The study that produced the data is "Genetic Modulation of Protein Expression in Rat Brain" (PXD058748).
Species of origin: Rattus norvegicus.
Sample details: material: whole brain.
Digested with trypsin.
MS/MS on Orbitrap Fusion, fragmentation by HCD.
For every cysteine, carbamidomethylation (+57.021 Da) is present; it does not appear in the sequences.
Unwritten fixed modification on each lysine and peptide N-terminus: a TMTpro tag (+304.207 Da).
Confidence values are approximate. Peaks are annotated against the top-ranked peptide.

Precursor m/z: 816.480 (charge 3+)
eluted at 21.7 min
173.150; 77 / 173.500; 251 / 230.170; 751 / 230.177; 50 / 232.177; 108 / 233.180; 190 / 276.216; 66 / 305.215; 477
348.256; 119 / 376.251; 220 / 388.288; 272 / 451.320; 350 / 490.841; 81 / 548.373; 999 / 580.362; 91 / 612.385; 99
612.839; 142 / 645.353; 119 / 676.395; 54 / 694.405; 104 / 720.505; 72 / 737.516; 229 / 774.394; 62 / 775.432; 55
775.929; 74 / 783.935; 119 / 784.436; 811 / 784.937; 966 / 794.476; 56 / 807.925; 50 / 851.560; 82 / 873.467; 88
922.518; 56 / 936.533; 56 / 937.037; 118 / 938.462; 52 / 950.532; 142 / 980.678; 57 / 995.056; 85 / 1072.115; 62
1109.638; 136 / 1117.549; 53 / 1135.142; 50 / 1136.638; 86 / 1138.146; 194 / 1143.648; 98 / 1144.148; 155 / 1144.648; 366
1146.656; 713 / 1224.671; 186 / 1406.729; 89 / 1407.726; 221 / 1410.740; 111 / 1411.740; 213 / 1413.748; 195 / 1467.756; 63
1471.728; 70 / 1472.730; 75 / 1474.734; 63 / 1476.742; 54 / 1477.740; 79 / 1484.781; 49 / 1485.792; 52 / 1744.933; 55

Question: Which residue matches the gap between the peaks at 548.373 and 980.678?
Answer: It works out to 432.305, which fits lysine (K) with a TMTpro tag (residue mass 432.302).

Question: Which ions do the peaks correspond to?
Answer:
* 451.32 = y1
* 548.37 = y2
* 980.68 = y3
* 490.84 = y3++
* 612.39 = y5++
* 737.52 = b1
* 851.56 = b2
* 1109.64 = b4
* 1224.67 = b5
* 612.84 = b5++
* 1467.76 = b7
* 950.53 = b8++
* 676.40 = int(ENK)
* 305.22 = cleaved tag

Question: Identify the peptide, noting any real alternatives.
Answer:
* KNEEDENKPK: 99%

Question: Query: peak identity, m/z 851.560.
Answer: Assignment for m/z 851.560: b2, i.e. the first 2 residues (KN), charge 1+.